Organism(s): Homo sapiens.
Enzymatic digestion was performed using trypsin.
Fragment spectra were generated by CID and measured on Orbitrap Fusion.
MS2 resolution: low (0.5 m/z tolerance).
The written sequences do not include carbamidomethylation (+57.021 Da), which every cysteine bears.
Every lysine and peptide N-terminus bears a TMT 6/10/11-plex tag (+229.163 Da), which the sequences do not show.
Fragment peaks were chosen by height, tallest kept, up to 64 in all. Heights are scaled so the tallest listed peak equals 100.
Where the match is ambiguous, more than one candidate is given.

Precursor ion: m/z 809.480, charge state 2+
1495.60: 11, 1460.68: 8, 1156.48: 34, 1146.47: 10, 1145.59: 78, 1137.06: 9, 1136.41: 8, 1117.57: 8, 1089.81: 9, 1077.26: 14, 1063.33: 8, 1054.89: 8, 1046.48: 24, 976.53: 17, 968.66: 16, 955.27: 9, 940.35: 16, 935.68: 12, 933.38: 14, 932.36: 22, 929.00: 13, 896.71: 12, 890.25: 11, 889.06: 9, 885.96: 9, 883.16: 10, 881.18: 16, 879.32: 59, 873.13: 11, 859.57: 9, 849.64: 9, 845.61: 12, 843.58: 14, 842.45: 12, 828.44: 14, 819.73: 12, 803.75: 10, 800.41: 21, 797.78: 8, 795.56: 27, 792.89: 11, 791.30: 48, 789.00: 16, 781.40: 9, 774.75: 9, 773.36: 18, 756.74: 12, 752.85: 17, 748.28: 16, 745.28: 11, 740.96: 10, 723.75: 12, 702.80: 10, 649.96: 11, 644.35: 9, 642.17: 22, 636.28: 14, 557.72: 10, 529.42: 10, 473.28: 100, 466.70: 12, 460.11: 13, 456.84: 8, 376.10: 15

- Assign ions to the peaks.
  376.10 y1+, 473.28 y2+, 976.53 y6+, 773.36 b5+, 1046.48 b7+, 1145.59 b8+, 828.44 y5-NH3+, 1117.57 a8+, 800.41 prec-H2O++, 1146.47 b8+ M+1

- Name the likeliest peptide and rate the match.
  - AVELMCLVPK [firm]